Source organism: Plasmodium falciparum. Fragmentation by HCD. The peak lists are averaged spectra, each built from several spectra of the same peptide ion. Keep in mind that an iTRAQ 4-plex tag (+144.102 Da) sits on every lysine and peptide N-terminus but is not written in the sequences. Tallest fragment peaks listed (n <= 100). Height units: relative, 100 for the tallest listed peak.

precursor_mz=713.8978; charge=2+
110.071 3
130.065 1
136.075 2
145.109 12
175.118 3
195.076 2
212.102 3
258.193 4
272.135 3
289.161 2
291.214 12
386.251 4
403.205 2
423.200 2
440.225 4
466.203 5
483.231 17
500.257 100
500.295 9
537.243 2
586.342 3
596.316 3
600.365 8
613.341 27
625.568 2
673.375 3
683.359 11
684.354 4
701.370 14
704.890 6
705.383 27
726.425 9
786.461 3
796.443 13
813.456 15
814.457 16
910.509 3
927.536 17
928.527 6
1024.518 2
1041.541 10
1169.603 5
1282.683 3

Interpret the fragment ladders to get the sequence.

Precursor neutral mass is 1425.781 Da (m/z 713.8978, charge state 2+).

y ladder from the C-terminus, baseline water + proton = 19.018:
y1 175.118: +156.100 = R
y2 289.161: +114.043 = N
y3 403.205: +114.044 = N
y4 500.257: +97.052 = P
y5 613.341: +113.084 = L/I
y6 726.425: +113.084 = L/I
y7 813.456: +87.031 = S
y9 1041.541: +228.085 = a mass that would fit M + P, or N + N
y10 1169.603: +128.062 = Q
From the last y ion to the intact peptide (MH+): 257.19 = L/I with the terminal +144.10

b series read N-terminus first; origin at a proton (1.007):
b1 258.193: +257.186 = L/I with the terminal +144.10
b2 386.251: +128.058 = Q
b3 500.295: +114.044 = N
b5 701.370: +201.075 = a mass that would fit N + S
b6 814.457: +113.087 = L/I
b7 927.536: +113.079 = L/I

The complement of y 813.456 lies 114.04 from b 500.295: N

The peptide in the match is IQNNSIIPNNR, at 1425.781 Da by calculation. The masses do not tell L from I, so that choice is not read from the ladders.

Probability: 0.99
Matched peaks: 175.118 (y1), 289.161 (y2), 403.205 (y3), 500.257 (y4), 613.341 (y5), 726.425 (y6), 813.456 (y7), 1041.541 (y9), 1169.603 (y10), 258.193 (b1), 386.251 (b2), 500.295 (b3), 701.370 (b5), 814.457 (b6), 927.536 (b7), 272.135 (y2-17), 483.231 (y4-17), 1024.518 (y9-17), 683.359 (b5-18), 796.443 (b6-18), 910.509 (b7-17), 673.375 (a5), 786.461 (a6), 704.890 (p-18^2), 705.383 (p-17^2), 212.102 (int PN), 145.109 (tag ion), 684.354 (b5-18 M+1), 928.527 (b7 M+1)